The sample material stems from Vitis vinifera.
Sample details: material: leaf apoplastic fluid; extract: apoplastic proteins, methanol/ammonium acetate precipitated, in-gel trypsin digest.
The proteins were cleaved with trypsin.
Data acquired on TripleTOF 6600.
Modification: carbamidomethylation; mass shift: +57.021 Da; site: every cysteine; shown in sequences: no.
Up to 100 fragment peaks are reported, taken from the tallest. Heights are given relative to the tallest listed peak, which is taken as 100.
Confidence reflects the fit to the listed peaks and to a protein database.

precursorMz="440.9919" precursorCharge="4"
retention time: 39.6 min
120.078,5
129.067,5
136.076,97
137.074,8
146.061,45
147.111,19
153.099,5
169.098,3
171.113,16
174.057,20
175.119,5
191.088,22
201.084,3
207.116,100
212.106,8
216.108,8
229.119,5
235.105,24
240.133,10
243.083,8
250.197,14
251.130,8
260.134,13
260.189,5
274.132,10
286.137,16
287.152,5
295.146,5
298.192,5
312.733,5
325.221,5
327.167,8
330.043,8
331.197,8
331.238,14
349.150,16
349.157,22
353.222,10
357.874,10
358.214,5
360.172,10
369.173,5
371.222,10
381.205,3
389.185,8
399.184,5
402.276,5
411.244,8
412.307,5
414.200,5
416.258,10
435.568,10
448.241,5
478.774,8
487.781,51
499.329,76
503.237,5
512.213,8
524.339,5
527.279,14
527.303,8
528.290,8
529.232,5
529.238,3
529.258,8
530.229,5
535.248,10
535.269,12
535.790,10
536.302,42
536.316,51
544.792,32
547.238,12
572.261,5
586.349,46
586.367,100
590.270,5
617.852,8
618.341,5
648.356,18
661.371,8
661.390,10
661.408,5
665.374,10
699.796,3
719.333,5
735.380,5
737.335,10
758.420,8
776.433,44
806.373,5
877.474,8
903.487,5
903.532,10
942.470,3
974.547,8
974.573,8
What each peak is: y1+ = 175.119; y3+ = 411.244; y4+ = 524.339; y5+ = 661.390; y5++ = 331.197; y7+ = 903.532; y8+ = 974.547; y8++ = 487.781; y9++ = 536.302; y9+++ = 357.874; y10++ = 617.852; b2+ = 229.119; b3+ = 286.137; b5+ = 527.279; y2-NH3+ = 295.146; y8-H2O++ = 478.774; y9-H2O++ = 527.303; y13-NH3++ = 758.420; b4-H2O+ = 381.205; int(QYP) = 389.185; int(DGLQ) = 414.200; int(PAELHL) = 661.371; Y immonium = 136.076; y9+++ 13C = 358.214; b5+ 13C = 528.290
Candidates: {"IDGLQYPAELHLVHR": "99%"}
Modifications: none | Precursor error: +0.9 ppm | Matched intensity: 26% | Neutral mass: 1759.938 Da